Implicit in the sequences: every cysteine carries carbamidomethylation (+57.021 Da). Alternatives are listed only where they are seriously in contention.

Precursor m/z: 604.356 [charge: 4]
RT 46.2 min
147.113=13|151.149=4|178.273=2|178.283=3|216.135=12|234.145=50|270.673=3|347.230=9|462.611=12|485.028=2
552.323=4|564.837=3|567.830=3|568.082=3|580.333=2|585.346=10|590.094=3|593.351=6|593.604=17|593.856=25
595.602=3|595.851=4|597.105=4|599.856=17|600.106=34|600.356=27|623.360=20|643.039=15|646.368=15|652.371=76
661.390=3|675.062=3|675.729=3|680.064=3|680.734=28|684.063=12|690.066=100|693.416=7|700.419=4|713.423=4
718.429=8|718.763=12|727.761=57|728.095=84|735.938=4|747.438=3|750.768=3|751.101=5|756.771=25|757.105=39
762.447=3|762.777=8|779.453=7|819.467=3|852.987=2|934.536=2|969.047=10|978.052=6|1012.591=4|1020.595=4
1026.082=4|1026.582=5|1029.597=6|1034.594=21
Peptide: (carb)-ARIRGLFSAITRPTAVNSLISK
Confidence: uncertain
Measured neutral mass: 2413.395 Da
Fragment annotation:
147.113 y1
234.145 y2
347.230 y3
661.390 y6
1029.597 y10
593.351 y11 2+
700.419 y13 2+
735.938 y14 2+
779.453 y15 2+
852.987 y16 2+
270.673 b4 2+
564.837 b10 2+
693.416 b12 2+
462.611 b12 3+
552.323 b15 3+
585.346 b16 3+
934.536 b17 2+
623.360 b17 3+
978.052 b18 2+
652.371 b18 3+
1034.594 b19 2+
690.066 b19 3+
727.761 b20 3+
756.771 b21 3+
216.135 y2-H2O
580.333 b5-NH3
819.467 b15-NH3 2+
969.047 b18-H2O 2+
1026.082 b19-NH3 2+
599.856 precursor-H2O 4+
600.106 precursor-NH3 4+
600.356 precursor-NH3 4+ M+1
728.095 b20 3+ M+1
757.105 b21 3+ M+1
1026.582 b19-NH3 2+ M+1

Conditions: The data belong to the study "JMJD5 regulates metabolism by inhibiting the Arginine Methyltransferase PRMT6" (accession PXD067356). The study's record names Homo sapiens and Mus musculus. Sample details: genotype: JMJD5 catalytically dead mutant. Protein cleavage by trypsin. Acquisition details: instrument Orbitrap Fusion Lumos, fragmentation HCD.